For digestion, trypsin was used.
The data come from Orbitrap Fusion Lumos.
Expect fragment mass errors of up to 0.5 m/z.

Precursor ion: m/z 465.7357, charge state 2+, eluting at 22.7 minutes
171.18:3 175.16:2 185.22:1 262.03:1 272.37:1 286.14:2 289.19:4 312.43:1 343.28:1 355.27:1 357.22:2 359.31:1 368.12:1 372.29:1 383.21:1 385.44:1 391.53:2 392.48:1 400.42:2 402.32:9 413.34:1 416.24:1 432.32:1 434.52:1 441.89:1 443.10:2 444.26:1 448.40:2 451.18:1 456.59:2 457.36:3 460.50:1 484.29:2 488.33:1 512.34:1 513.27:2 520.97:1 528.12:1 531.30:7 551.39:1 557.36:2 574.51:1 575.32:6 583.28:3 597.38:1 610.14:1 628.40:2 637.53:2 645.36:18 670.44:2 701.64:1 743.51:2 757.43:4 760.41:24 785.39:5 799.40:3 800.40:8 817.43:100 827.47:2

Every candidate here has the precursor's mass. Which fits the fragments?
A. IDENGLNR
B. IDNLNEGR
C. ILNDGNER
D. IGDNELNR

D, sequence IGDNELNR.

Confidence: 99%
Peaks accounted for: y1 +R at 175.16, y2 +N at 289.19, y3 +L at 402.32, y4 +E at 531.30, y5 +N at 645.36, y6 +D at 760.41, y7 +G at 817.43, b2 +IG at 171.18, y6-NH3 at 743.51, y7-H2O at 799.40, y7-NH3 at 800.40